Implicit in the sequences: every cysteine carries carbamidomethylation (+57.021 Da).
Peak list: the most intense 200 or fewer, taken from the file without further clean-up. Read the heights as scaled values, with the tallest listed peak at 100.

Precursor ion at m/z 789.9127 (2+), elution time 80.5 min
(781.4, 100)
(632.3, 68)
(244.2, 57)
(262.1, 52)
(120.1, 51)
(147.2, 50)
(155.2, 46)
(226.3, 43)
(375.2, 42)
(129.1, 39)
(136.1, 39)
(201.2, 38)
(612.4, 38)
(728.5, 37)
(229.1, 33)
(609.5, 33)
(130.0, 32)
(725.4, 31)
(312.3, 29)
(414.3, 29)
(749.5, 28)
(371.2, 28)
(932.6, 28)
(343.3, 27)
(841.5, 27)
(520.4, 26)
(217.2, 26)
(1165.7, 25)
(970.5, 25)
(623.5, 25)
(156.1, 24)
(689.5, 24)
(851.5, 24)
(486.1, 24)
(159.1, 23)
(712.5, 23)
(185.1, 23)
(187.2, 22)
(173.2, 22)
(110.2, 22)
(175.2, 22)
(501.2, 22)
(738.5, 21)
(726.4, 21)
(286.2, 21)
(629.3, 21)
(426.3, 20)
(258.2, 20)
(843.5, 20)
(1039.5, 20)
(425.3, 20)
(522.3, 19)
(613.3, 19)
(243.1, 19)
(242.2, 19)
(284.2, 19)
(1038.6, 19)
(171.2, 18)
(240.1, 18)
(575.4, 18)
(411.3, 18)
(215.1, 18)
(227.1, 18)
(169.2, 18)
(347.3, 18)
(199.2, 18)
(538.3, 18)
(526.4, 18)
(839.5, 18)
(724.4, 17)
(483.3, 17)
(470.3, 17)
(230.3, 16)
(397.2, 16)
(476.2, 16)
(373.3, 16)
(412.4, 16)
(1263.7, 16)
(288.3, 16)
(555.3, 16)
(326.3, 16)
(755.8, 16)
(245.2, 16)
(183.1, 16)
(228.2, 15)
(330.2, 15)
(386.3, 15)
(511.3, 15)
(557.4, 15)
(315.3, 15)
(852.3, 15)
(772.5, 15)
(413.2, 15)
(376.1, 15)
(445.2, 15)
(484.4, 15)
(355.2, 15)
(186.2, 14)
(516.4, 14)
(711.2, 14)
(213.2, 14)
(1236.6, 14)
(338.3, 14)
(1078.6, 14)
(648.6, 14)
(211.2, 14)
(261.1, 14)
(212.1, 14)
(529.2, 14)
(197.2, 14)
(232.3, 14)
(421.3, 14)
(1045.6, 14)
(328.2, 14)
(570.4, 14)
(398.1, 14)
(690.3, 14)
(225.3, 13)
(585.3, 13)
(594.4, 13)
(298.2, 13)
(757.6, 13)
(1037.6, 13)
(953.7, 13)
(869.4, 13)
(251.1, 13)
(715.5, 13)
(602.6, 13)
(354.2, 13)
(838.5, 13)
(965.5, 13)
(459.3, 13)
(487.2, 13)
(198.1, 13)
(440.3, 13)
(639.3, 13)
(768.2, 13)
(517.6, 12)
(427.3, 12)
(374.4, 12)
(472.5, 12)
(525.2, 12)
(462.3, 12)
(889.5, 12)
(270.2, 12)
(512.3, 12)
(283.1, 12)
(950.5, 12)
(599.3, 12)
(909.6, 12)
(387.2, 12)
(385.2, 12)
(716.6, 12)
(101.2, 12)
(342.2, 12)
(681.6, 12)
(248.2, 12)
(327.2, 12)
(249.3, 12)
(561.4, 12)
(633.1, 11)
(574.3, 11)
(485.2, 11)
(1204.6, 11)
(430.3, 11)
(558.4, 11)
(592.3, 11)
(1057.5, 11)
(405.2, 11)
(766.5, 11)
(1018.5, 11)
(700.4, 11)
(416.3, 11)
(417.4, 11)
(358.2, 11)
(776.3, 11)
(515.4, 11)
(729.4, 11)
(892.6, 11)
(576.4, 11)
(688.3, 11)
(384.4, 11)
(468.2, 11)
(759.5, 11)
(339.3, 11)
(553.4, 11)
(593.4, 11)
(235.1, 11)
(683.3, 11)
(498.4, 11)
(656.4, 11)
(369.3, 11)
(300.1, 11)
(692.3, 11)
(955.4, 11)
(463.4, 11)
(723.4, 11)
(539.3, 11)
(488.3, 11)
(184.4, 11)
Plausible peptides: none found
Neutral mass: 1577.811 Da

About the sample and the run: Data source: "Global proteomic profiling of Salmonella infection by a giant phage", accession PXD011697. Proteins were proteolysed with trypsin. Spectra were acquired on Orbitrap Fusion Lumos. Low-resolution MS/MS; allow 0.5 m/z on fragment masses.